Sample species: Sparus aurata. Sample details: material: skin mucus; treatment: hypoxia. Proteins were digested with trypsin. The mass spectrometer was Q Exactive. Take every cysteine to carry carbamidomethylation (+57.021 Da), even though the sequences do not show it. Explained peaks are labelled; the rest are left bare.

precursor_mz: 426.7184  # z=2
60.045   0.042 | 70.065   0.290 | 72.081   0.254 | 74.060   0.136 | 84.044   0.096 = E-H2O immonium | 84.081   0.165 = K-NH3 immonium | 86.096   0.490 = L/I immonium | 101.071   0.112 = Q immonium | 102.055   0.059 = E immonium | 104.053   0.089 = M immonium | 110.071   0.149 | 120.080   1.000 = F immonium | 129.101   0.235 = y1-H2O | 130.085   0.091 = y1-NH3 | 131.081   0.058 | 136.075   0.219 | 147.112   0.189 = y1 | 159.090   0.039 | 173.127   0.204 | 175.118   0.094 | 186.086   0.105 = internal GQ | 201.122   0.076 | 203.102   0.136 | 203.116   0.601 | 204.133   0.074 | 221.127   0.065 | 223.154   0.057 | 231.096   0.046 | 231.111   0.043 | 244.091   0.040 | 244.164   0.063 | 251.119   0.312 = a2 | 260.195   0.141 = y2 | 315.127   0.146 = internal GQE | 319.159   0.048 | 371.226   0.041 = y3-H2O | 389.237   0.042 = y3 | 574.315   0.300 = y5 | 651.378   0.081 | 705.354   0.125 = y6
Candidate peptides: {"FMGQELK": "secure, 99%"}
Formula: C38H61N9O11S
Calculated mass: 851.4211 Da
Error: +1.3 ppm
Explained intensity: 57%
Bond coverage: 5 of 6
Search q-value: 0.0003
Observed mass: 851.422 Da
Residues the ladder does not order: G3-Q4